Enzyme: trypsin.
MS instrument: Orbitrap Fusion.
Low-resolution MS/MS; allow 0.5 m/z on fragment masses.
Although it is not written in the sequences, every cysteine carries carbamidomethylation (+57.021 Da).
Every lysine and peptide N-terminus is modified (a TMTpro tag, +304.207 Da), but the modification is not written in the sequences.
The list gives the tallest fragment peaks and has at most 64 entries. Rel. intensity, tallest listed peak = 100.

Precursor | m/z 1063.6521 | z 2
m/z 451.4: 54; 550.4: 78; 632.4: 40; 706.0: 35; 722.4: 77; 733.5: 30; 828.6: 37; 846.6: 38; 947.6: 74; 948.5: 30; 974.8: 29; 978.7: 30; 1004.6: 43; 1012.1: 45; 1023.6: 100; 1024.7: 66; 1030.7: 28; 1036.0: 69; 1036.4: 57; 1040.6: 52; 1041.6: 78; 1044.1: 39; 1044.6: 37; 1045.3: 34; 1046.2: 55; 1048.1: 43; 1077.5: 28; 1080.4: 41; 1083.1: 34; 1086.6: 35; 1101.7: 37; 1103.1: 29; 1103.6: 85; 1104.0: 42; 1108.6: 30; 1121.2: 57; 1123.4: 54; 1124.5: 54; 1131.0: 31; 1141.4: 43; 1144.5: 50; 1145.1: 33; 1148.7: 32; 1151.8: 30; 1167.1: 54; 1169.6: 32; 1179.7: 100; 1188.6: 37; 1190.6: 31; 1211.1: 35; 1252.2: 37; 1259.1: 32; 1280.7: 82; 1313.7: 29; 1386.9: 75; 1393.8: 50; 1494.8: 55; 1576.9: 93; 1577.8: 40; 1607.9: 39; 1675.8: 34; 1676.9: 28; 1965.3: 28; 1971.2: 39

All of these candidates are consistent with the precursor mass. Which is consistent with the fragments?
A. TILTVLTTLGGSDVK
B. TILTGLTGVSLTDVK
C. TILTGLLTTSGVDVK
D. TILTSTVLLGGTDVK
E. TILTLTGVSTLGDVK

(E)
b and y ions with a match: 10 for A, 10 for B, 9 for C, 9 for D and 18 for E.

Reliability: near certain
Annotated peaks: 451.4: y1; 550.4: y2; 632.4: b3; 722.4: y4; 733.5: b4; 828.6: b5-H2O; 846.6: b5; 947.6: b6; 948.5: b6 M+1; 1004.6: b7; 1023.6: y7; 1024.7: y7 M+1; 1103.6: b8; 1179.7: y9; 1190.6: b9; 1280.7: y10; 1386.9: b11-H2O; 1393.8: y11; 1494.8: y12; 1576.9: b13; 1577.8: b13 M+1; 1607.9: y13; 1675.8: b14; 1676.9: b14 M+1